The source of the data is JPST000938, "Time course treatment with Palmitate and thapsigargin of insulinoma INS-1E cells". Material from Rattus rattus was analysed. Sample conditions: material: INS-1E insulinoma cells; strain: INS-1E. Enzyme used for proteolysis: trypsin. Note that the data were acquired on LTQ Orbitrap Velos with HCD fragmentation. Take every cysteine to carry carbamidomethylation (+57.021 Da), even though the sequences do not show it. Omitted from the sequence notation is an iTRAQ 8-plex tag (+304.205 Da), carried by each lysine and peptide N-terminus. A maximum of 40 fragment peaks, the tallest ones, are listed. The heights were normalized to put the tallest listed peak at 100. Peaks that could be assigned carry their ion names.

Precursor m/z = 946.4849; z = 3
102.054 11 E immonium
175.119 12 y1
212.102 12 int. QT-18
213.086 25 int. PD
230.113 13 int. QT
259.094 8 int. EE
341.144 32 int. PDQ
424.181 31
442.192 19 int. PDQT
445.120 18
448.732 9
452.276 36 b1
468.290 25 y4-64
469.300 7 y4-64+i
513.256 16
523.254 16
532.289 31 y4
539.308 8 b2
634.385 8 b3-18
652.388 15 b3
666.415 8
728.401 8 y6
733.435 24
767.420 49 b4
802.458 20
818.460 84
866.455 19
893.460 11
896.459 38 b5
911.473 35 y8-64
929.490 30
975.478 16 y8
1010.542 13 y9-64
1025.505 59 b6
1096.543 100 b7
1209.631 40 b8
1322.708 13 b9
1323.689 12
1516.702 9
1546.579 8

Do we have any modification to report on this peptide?
Yes. What should be reported: oxidation on M20.

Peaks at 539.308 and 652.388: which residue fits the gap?
Gap of 113.080 observed, consistent with residue mass 113.084 for leucine or isoleucine (L/I).

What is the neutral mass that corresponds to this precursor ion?
By the relation M = (m/z − 1.00728) × 3, M is 2836.433 Da.

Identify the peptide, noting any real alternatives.
FSLDEEAILPDQTVCSPVPM[Oxidation]LR
Chance of being right: 99%

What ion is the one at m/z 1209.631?
m/z 1209.631, ion b8, the first 8 residues (FSLDEEAI), charge 1+.